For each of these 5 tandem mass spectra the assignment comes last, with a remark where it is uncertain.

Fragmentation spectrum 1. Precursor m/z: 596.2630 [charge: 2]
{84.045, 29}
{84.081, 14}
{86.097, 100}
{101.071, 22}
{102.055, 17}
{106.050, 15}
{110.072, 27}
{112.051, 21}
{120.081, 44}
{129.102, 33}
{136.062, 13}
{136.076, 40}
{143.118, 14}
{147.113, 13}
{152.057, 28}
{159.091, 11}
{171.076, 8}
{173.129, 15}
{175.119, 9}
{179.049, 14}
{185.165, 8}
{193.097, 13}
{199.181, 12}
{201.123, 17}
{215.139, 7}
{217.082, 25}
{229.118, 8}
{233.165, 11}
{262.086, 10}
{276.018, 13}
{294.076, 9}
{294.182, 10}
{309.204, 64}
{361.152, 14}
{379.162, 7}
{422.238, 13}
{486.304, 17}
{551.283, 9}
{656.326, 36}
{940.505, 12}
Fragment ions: {"84.05": "Imm-E-H2O", "101.07": "Imm-Q", "102.06": "Imm-E", "106.05": "y1", "136.08": "Imm-Y", "217.08": "y2-H2O", "656.33": "y6"}
Potential peptides: {"ADGYEPPVQES": "60%"}

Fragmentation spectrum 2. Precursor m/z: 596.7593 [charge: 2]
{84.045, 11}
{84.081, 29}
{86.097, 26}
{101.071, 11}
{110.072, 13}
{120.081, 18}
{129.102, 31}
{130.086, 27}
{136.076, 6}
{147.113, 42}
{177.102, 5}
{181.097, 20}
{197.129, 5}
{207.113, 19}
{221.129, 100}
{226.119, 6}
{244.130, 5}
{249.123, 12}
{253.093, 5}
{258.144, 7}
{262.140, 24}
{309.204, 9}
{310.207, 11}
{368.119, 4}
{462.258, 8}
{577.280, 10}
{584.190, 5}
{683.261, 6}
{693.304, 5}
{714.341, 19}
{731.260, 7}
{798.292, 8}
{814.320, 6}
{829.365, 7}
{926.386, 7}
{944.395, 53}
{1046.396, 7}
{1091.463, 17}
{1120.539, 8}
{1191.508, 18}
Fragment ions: {"84.08": "Imm-K-NH3", "110.07": "Imm-H", "120.08": "Imm-F", "129.10": "y1-H2O", "130.09": "y1-NH3", "147.11": "y1", "221.13": "a2", "244.13": "y2-H2O", "249.12": "b2", "253.09": "int(DH)", "262.14": "y2", "368.12": "int(DDH)", "462.26": "y4", "577.28": "y5", "714.34": "y6", "731.26": "b6", "829.37": "y7", "926.39": "y8-H2O", "944.40": "y8", "1046.40": "b9", "1091.46": "y9"}
Potential peptides: {"TFDDHDTVDK": "99%"}
Mods: none
Stretches of unproven order: T7-V8

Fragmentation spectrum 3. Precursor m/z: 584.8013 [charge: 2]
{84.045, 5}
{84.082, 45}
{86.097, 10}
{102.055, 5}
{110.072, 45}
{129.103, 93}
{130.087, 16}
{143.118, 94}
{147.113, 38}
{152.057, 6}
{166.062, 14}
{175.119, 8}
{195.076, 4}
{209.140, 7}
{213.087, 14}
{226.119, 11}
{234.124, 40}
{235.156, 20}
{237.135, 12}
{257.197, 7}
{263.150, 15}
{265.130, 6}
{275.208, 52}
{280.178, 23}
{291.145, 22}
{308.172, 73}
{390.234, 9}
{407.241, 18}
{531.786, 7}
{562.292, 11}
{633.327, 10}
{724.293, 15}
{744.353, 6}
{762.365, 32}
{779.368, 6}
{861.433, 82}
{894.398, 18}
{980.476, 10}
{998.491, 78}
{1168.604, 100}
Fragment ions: {"84.05": "Imm-E-H2O", "84.08": "Imm-K-NH3", "86.10": "Imm-L/I", "102.06": "Imm-E", "110.07": "Imm-H", "129.10": "y1-H2O", "130.09": "y1-NH3", "143.12": "a1", "147.11": "y1", "209.14": "int(HV-CO)", "237.14": "int(HV)", "257.20": "y2-H2O", "275.21": "y2", "280.18": "a2", "308.17": "b2", "390.23": "y3", "407.24": "b3", "633.33": "y5", "744.35": "y6-H2O", "762.37": "y6", "779.37": "b6", "861.43": "y7", "894.40": "b7", "980.48": "y8-H2O", "998.49": "y8", "1168.60": "precursor"}
Potential peptides: {"[+57.0215]-LHVENEDKK": "85%"}
Mods: carbamidomethylation on the N-terminus
Stretches of unproven order: N5-E6

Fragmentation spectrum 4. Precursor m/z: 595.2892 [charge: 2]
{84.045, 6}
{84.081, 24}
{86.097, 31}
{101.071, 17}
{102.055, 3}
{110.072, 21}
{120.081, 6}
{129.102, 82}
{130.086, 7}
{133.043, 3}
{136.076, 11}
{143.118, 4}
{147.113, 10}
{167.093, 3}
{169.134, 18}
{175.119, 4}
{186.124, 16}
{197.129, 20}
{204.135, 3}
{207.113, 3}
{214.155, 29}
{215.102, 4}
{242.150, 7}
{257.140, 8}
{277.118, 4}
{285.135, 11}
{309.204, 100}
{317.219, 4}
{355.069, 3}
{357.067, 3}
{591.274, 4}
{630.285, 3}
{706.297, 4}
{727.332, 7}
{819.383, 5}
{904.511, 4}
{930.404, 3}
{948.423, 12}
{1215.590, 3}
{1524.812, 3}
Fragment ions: {"84.05": "Imm-E-H2O", "84.08": "Imm-K-NH3", "86.10": "Imm-L/I", "101.07": "a1", "102.06": "Imm-E", "129.10": "y1-H2O", "130.09": "y1-NH3", "147.11": "y1", "214.16": "a2", "242.15": "b2", "591.27": "y5", "706.30": "y6", "819.38": "y7", "930.40": "y8-H2O", "948.42": "y8"}
Potential peptides: {"[+57.0215]-ALELDSNNEK": "70%"}

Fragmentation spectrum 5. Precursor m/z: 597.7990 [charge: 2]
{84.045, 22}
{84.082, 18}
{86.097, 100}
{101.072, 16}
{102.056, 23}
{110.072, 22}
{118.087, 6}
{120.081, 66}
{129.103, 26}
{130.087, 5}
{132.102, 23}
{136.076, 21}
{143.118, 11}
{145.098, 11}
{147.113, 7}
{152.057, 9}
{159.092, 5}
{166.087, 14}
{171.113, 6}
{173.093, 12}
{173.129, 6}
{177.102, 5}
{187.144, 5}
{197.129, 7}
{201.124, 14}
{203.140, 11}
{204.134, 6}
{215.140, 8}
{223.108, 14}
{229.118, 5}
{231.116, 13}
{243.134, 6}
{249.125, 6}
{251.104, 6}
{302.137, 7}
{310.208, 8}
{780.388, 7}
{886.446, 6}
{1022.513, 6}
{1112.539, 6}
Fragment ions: none
Potential peptides: not identified

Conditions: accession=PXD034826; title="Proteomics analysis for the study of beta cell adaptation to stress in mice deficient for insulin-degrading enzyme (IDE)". The sample material stems from Mus musculus. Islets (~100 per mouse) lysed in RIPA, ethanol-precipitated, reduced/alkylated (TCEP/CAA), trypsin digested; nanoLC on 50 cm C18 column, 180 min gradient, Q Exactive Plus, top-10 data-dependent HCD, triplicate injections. Protease used: trypsin. Note that fragments of known charge are reported as if singly charged.